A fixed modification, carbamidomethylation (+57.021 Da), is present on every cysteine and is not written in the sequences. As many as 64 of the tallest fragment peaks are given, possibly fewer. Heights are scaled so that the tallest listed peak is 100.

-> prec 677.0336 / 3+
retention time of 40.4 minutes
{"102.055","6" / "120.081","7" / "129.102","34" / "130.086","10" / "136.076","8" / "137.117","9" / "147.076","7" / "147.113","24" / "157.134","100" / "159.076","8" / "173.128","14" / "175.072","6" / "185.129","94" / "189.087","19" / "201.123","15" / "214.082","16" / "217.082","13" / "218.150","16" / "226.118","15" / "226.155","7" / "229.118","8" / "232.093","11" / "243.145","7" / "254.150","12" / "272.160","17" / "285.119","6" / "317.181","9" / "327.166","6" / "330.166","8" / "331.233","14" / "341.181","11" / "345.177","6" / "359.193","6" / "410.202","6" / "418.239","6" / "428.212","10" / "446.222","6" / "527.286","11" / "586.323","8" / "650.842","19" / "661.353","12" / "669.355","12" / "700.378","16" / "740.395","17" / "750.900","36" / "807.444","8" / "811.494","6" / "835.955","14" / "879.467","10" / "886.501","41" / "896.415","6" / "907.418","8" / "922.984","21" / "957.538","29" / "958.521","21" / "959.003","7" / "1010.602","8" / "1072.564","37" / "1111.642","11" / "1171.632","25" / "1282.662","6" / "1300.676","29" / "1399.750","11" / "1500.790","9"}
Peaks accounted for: 147.113: y1 +K | 218.150: y2 +A | 331.233: y3 +L | 661.353: y6 +SQD | 886.501: y8 +PK | 1171.632: y11 +VDA | 586.323: y11++ | 1300.676: y12 +E | 650.842: y12++ | 1399.750: y13 +V | 700.378: y13++ | 1500.790: y14 +T | 750.900: y14++ | 807.444: y15++ +L | 835.955: y16++ +G | 879.467: y17++ +S | 922.984: y18++ +S | 185.129: b2 +IA | 272.160: b3 +S | 359.193: b4 +S | 957.538: b10 | 1072.564: b11 +D | 129.102: y1-H2O | 130.086: y1-NH3 | 201.123: y2-NH3 | 1282.662: y12-H2O | 254.150: b3-H2O | 341.181: b4-H2O | 157.134: a2 | 147.076: internal-SS-CO | 159.076: internal-AS | 175.072: internal-SS | 214.082: internal-SSG-H2O | 226.155: internal-PK | 229.118: internal-VE | 232.093: internal-SSG | 330.166: internal-TVE | 345.177: internal-SSGL | 428.212: internal-QDLA | 669.355: internal-PKSQDL | 102.055: immonium E
Assignment: IASSGLTVEVDAPKSQDLAK (99%)
Molecular formula: C87H149N23O32
Intensity explained: 78%
Cleavages seen: 15 of 19
Protein: Keratin, type I cytoskeletal 18 (KRT18, P05783)
Taxon: Homo sapiens
Measured neutral mass: 2028.079 Da
Order not fixed by the main ion series: I1-A2, P13-K14, S15-D17

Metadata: Species: Homo sapiens. How were the ions fragmented? By HCD.